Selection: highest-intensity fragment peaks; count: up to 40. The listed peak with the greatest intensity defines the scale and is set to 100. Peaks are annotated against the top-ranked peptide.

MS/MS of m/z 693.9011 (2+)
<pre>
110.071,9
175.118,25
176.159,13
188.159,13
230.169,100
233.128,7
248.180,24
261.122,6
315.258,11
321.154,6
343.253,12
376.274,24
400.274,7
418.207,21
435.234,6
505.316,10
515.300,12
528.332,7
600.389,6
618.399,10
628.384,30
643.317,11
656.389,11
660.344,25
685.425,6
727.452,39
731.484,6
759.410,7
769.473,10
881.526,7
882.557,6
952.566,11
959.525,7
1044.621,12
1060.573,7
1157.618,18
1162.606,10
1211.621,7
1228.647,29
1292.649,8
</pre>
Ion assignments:
| m/z | ion |
|---|---|
| 175.118 | y1 +R |
| 435.234 | y3 +PY |
| 660.344 | y6 +PGA |
| 759.410 | y7 +V |
| 959.525 | y9 +SL |
| 1060.573 | y10 +T |
| 515.300 | b3 +(+229.16)-PTS |
| 628.384 | b4 +L |
| 727.452 | b5 +V |
| 881.526 | b7 +PG |
| 952.566 | b8 +A |
| 321.154 | y2-NH3 |
| 418.207 | y3-NH3 |
| 643.317 | y6-NH3 |
| 400.274 | a2 |
| 600.389 | a4 |
| 230.169 | tag ion |
Suggested sequence: (+229.16)-PTSLVPGAPYR
Certainty: 99%
Elemental formula: C61[13C]4H104N15[15N]O17; Matched intensity: 55%; Bond coverage: 8 of 10; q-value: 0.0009; Source protein: long-chain-fatty-acid--CoA ligase (NEMVEDRAFT_v1g195566, A7T2D4); Residues: 48-58

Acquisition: The analysed material came from Nematostella vectensis. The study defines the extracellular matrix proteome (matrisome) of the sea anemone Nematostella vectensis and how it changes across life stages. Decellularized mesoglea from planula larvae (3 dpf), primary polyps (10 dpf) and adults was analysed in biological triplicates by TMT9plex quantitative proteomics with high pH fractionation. Conditions of this sample: material: decellularized mesoglea (extracellular matrix). The protease used was trypsin. MS instrument: Q Exactive.